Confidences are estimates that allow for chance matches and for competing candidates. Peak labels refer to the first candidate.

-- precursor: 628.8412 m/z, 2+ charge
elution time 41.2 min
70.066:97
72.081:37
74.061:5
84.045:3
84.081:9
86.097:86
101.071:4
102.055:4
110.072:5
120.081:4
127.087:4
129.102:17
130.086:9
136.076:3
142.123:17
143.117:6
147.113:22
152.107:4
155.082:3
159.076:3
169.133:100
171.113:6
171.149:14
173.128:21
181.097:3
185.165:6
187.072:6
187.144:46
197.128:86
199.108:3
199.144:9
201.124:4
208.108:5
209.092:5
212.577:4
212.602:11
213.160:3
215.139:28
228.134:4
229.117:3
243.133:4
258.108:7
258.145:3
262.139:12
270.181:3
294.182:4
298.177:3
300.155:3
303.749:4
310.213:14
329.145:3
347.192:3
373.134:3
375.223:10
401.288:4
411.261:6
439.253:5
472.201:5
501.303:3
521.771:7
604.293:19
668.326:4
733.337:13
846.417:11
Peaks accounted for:
P immonium 70.066
b2-H2O 197.128
L/I immonium 86.097
a2 187.144
V immonium 72.081
b2 215.139
y1 147.113
y6 604.293
y1-H2O 129.102
PVI internal 310.213
y7 733.337
y2 262.139
y8 846.417
y3 375.223
K-NH3 immonium 84.081
y1-NH3 130.086
y10++ 521.771
VI-CO internal 185.165
TP-CO internal 171.113
EG internal 187.072
b4 411.261
T immonium 74.061
PVIE internal 439.253
DI-CO internal 201.124
b3-H2O 294.182
E immonium 102.055
IE internal 243.133
TPV internal 298.177
TP-H2O internal 181.097
DI internal 229.117
E-H2O immonium 84.045
VI internal 213.160
IEG internal 300.155
EG-CO internal 159.076
TP internal 199.108
Possible peptides: {"ITPVIEGGDIDK": "high"}
Elemental formula: C55H93N13O20; Explained intensity: 69%; Cleavages seen: 7 of 11; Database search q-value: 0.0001; Precursor neutral mass: 1255.668 Da; Stretches of unproven order: I1-T2, P3-V4, G7-D9

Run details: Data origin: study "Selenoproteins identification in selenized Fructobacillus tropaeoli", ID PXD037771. This one is from Fructobacillus tropaeoli. Sample conditions: strain: CRL 2034; material: cell-free extract; medium: MRSf; time: 24 h growth; extract: size-exclusion chromatography selenium peak fraction, trypsin digest. Peptides were produced with trypsin as the protease. The instrument was Q Exactive HF, and the fragmentation method was HCD.